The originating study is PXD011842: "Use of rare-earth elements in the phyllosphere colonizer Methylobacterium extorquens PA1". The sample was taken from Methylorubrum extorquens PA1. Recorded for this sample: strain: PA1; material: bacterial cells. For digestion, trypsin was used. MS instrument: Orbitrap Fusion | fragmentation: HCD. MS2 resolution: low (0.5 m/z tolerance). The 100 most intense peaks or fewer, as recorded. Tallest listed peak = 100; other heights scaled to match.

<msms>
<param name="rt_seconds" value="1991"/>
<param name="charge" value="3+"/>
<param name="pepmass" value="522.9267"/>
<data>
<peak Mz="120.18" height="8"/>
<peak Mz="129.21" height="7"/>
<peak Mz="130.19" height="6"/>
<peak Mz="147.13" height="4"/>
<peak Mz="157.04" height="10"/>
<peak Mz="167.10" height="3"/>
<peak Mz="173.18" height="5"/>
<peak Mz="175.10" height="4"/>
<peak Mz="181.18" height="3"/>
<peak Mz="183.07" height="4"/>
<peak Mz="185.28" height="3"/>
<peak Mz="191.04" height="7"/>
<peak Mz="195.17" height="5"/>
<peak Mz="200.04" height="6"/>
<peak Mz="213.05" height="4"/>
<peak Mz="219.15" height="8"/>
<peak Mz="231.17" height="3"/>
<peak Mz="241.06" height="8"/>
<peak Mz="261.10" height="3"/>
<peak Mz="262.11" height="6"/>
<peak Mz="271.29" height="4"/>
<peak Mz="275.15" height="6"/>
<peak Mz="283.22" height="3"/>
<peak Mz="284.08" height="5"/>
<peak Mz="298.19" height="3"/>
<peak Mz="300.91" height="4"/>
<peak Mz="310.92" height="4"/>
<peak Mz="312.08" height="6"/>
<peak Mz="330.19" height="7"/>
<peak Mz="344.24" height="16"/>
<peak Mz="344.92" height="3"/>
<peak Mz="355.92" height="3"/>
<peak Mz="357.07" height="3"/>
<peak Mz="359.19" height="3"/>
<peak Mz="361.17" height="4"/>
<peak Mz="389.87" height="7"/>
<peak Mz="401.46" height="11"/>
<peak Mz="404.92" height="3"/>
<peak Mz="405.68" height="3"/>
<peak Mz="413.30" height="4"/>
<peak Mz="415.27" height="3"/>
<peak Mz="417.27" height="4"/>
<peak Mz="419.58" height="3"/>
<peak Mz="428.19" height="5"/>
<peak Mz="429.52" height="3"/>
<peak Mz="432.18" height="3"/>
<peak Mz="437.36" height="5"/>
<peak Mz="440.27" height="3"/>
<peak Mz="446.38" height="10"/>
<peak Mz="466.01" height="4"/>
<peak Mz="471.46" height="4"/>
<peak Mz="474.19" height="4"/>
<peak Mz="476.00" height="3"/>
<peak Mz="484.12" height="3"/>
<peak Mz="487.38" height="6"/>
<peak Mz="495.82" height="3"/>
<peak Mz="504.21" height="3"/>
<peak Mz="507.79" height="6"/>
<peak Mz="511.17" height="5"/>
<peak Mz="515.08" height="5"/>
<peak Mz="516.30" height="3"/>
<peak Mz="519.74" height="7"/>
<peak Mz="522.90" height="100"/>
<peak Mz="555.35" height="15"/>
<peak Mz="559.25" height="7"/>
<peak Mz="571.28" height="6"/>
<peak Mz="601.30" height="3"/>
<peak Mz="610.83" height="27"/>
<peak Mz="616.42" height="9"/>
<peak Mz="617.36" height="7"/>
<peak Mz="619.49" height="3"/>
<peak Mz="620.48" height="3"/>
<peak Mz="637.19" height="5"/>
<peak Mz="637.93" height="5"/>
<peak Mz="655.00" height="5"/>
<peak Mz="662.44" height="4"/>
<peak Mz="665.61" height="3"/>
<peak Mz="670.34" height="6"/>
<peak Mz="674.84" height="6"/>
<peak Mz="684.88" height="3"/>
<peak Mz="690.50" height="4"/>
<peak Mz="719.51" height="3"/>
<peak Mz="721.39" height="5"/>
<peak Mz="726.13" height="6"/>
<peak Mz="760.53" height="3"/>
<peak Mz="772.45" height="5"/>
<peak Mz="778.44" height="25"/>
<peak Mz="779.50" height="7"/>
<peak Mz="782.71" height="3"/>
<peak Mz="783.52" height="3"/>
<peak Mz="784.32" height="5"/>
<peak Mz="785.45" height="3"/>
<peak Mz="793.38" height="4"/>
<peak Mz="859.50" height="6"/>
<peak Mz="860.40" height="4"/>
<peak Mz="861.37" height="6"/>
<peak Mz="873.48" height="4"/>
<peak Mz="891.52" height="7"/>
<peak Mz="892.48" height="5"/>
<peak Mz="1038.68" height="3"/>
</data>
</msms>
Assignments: 147.13 y1+; 275.15 y2+; 620.48 y5+; 721.39 y6+; 778.44 y7+; 389.87 y7++; 891.52 y8+; 446.38 y8++; 1038.68 y9+; 555.35 y10++; 619.49 y11++; 655.00 y12++; 719.51 y13++; 330.19 b3+; 440.27 b4-H2O+; 231.17 a2+; 120.18 imm(F); 779.50 y7+ iso1; 892.48 y8+ iso1
Best candidate: EEAQAFLGTTEDKK [0.99]
Modified residues: none; Elemental formula: C67H107N17O26; Explained intensity: 21%; Precursor neutral mass: 1565.758 Da; Order not shown by the fragments: T10-D12